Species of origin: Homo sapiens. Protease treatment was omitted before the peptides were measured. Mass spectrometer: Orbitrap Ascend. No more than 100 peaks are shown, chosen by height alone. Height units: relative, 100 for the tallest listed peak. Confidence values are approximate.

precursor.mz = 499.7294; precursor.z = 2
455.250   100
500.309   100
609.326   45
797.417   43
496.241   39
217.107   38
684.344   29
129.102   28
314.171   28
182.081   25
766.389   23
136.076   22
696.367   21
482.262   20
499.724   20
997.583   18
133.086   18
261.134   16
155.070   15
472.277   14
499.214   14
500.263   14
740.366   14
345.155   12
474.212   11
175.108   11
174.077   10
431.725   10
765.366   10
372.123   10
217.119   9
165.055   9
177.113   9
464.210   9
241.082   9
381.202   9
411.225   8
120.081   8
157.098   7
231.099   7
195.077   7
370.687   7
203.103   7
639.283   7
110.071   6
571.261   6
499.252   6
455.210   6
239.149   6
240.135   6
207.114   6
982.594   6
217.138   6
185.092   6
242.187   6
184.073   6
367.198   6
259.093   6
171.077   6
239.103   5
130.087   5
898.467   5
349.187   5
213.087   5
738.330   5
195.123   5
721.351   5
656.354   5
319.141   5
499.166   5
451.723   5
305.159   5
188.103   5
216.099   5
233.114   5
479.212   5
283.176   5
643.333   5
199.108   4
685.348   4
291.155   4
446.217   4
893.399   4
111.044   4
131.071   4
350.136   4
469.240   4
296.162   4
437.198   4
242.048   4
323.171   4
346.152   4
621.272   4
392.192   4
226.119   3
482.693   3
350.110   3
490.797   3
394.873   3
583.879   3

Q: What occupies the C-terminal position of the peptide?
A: Tyrosine (Y).

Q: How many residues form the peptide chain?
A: Peptide length = 8 residues.

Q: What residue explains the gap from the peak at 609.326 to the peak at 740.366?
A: The distance between the peaks is 131.040, which fits the residue mass of methionine (M), 131.040.

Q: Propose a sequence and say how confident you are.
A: EEMLKEGY
Estimated confidence: 0.99

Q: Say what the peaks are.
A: Y immonium at 136.076 | y_1 at 182.081 | a_2 at 231.099 | y_2 at 239.103 | b_2-H2O at 241.082 | b_2 at 259.093 | y_5-H2O++ at 296.162 | y_3-H2O at 350.136 | y_6++ at 370.687 | b_3-H2O at 372.123 | y_4-NH3 at 479.212 | y_4 at 496.241 | y_5 at 609.326 | y_6 at 740.366
Probably co-isolated: TTTSSSRIF [z=2] - b_2 at 203.103 | y_6 at 696.367 | b_7 at 721.351 | y_7 at 797.417 | y_8 at 898.467